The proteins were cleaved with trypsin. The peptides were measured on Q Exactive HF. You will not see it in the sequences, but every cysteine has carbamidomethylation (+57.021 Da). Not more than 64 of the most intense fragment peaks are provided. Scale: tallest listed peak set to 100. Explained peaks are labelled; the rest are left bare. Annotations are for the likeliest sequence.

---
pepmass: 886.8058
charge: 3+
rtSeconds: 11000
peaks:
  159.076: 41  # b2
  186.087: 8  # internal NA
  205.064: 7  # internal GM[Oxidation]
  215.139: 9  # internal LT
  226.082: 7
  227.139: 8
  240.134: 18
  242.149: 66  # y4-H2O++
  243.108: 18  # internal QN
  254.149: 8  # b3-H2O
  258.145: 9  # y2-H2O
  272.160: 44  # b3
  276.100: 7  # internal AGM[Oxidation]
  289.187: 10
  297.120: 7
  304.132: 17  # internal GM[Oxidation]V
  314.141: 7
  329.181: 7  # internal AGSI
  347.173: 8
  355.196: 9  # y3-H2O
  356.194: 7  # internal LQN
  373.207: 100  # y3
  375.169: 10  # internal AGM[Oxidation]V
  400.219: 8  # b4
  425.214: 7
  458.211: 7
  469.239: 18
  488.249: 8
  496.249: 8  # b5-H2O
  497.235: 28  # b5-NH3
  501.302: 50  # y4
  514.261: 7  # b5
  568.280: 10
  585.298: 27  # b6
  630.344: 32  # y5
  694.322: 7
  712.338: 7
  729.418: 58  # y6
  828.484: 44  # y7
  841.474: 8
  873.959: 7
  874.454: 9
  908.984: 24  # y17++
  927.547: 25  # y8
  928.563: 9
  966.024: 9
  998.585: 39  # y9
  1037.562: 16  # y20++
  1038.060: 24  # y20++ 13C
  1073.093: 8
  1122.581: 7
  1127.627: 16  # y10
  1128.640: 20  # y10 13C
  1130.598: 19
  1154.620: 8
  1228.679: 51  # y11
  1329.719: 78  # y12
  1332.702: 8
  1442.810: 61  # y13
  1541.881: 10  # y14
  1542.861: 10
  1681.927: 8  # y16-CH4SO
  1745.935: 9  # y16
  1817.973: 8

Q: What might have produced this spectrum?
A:
#1 SALQNAGSIAGM[Oxidation]VLTTEAVVVEKPEK - almost certain, 99%

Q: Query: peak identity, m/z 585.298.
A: The ion at m/z 585.298 is b6, corresponding to the first 6 residues (SALQNA), charge 1+.